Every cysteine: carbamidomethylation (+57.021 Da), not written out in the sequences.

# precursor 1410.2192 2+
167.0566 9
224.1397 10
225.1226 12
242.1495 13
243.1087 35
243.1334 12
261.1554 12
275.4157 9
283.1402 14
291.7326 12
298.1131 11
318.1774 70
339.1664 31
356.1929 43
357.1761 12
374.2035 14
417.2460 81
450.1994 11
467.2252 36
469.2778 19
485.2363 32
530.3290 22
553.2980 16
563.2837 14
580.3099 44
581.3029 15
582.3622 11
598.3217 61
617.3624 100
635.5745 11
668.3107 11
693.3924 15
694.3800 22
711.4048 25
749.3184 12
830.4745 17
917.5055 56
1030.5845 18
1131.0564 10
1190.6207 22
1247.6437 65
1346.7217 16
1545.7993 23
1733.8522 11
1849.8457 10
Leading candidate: ELNQLIIDM(ox)STAQVGCISNVSIVGNK, probability 99%
Calculated mass: 2818.4205 Da; Precursor mass error: +1.2 ppm; Share of listed intensity explained: 81%; Bonds covered: 17 of 25; Protein: VWFA domain-containing protein (Fjoh_2058, A5FI82); Protein positions: 200-225; Observed mass: 2818.424 Da; Order taken from the database: E1-L2, I7-T11, A12-Q13, N19-V20, N25-K26
Fragment assignments: 261.1554 = y2, 318.1774 = y3, 417.2460 = y4, 530.3290 = y5, 617.3624 = y6, 830.4745 = y8, 917.5055 = y9, 1030.5845 = y10, 1190.6207 = y11, 1247.6437 = y12, 1346.7217 = y13, 1545.7993 = y15, 243.1334 = b2, 357.1761 = b3, 485.2363 = b4, 598.3217 = b5, 711.4048 = b6, 225.1226 = b2-H2O, 339.1664 = b3-H2O, 467.2252 = b4-H2O, 580.3099 = b5-H2O, 693.3924 = b6-H2O, 694.3800 = b6-NH3, 242.1495 = int(QL), 243.1087 = int(NQ), 356.1929 = int(LNQ), 469.2778 = int(LNQL)

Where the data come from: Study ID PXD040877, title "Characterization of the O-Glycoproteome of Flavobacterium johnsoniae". This sample is of Flavobacterium johnsoniae UW101 origin. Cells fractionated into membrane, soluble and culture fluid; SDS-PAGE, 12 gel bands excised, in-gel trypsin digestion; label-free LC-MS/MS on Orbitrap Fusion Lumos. The sample: strain: UW101; extract: SDS-PAGE gel bands, trypsin digest. Cleavage enzyme: trypsin. Instrument: Orbitrap Fusion Lumos.